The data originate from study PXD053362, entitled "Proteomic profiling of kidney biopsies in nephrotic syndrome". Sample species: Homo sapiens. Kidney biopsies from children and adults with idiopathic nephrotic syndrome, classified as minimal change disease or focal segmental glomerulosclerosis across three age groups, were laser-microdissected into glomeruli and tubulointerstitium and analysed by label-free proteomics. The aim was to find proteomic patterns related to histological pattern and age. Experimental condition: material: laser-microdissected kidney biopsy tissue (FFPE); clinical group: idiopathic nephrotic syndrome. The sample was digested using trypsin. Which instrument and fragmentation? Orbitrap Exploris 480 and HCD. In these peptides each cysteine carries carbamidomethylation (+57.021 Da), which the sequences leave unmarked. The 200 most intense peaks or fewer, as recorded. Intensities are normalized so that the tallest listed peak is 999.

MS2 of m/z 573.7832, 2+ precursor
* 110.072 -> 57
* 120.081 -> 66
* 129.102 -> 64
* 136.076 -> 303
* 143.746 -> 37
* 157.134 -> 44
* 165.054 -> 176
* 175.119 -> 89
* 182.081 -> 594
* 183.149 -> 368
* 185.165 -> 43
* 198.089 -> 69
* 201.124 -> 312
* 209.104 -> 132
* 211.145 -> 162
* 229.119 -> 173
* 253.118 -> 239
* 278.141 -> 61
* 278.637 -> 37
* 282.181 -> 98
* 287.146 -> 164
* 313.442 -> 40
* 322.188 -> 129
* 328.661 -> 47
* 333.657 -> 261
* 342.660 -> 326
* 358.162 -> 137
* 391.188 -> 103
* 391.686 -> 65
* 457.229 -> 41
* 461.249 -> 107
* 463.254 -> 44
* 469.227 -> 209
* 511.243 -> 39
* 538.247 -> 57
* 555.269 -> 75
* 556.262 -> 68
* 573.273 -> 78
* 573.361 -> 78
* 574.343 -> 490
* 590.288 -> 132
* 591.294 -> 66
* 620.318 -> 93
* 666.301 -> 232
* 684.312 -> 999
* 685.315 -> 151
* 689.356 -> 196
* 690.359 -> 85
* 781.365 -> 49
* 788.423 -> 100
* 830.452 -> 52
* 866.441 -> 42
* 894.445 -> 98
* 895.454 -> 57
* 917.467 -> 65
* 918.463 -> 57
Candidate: AHLM(ox)SQPLAY (99%)
PTMs: oxidation on M4
Molecular formula: C51H79N13O15S
Mass error: -1.8 ppm
Matched intensity: 61%
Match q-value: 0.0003
Protein match: Betaine--homocysteine S-methyltransferase 1 (BHMT, Q93088)
Organism: Homo sapiens
Observed mass: 1145.552 Da
Order not fixed by the main ion series: A1-H2
Peaks accounted for: 110.072 [immonium H], 136.076 [immonium Y], 182.081 [y1], 183.149 [PL-CO internal], 209.104 [b2], 211.145 [PL internal], 253.118 [y2], 282.181 [PLA internal], 322.188 [b3], 333.657 [b6-H2O²⁺], 342.660 [b6²⁺], 391.188 [b7²⁺], 391.686 [b7²⁺ M+1], 463.254 [y4], 469.227 [b4], 538.247 [b5-H2O], 556.262 [b5], 620.318 [b6-CH4SO], 666.301 [b6-H2O], 684.312 [b6], 685.315 [b6 M+1], 781.365 [b7], 830.452 [b8-CH4SO], 894.445 [b8], 895.454 [b8 M+1]